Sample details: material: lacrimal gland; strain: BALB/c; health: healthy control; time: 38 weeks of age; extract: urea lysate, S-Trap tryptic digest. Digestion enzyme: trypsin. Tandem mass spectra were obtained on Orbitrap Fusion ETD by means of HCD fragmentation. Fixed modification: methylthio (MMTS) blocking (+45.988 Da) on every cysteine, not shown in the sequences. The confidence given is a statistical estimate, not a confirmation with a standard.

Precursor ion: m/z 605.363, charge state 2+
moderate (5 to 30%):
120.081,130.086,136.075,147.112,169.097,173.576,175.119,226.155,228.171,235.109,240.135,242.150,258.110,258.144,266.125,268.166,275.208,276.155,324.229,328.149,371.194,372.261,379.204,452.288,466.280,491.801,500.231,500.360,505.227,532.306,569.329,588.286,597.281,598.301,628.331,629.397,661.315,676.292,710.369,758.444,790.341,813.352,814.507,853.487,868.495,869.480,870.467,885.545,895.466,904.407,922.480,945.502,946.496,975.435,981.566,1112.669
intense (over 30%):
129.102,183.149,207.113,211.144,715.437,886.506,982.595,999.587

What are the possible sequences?
PIIQEEKPKK
Reliability: 99%

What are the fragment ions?
129.102  y1-18
130.086  y1-17
147.112  y1
183.149  a2
211.144  b2
275.208  y2
324.229  b3
371.194  int. IQE
372.261  y3
452.288  b4
500.360  y4
532.306  b9^2
629.397  y5
710.369  b6
758.444  y6
868.495  y7-18
869.480  y7-17
886.506  y7
981.566  y8-18
999.587  y8
1112.669  y9

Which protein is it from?
Protein disulfide-isomerase A3 (Pdia3, P27773), residues 488 to 497.

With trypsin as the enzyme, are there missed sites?
After K9; 1 in total.

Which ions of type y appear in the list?
y1, y2, y3, y4, y5, y6, y7, y8 and y9.